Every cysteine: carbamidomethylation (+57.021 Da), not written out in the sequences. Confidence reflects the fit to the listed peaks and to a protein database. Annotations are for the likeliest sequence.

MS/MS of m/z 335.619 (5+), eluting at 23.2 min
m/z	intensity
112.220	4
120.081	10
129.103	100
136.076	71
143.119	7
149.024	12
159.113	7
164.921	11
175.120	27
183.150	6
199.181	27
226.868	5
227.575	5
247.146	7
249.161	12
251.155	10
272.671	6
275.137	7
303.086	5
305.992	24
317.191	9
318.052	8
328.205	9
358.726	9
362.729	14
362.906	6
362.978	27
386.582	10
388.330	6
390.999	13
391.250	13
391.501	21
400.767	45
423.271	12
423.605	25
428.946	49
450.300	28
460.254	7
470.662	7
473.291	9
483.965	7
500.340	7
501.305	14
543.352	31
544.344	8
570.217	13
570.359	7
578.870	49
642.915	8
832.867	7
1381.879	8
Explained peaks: 175.120 = y1 +R | 473.291 = y4 +AAR | 272.671 = y5++ +A | 400.767 = y7++ +KK | 450.300 = y8++ +V | 543.352 = y10++ +SV | 578.870 = y11++ +A | 642.915 = y12++ +K | 428.946 = y12+++ | 328.205 = y6-NH3++ | 570.359 = y11-NH3++ | 501.305 = b4-NH3 | 251.155 = b4-NH3++ | 199.181 = a2 | 136.076 = imm Y
Call: LLYKASVVKKAAARR
Confidence: 0.99
Chemical formula: C76H136N24O18 | Calculated monoisotopic mass: 1673.0464 Da | Explained intensity: 46% | Bonds covered: 8 of 14 | Source protein: Sphingomyelin phosphodiesterase 3 (SMPD3, Q9NY59) | Protein positions: 323-337 | Organism: Homo sapiens | Neutral mass: 1673.059 Da | Residues the ladder does not order: L1-Y3, S6-V7, A12-R14

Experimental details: Taxonomy: Homo sapiens. Proteolysis was carried out with trypsin. Fragmentation used: HCD.